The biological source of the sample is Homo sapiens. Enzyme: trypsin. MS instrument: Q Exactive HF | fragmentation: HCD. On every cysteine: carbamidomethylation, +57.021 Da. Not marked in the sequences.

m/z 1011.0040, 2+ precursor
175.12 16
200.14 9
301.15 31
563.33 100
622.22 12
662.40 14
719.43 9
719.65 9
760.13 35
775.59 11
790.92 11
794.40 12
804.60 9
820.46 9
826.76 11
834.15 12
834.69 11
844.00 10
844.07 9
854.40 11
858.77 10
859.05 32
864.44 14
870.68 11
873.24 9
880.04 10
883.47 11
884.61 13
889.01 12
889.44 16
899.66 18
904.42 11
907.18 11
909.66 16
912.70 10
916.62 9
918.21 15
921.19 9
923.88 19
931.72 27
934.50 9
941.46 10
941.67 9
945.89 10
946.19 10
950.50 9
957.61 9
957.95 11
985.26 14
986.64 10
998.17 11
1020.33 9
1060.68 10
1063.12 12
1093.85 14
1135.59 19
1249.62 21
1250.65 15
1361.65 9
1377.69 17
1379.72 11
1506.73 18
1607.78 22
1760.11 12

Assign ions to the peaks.
y1 175.12; b3 301.15; y4 563.33; y5 662.40; y7 820.46; y10 1135.59; y11 1249.62; y12 1377.69; y13 1506.73; y14 1607.78

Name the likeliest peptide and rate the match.
SVNLTEQNSNNSAVPYKR
ID confidence: near certain, 99%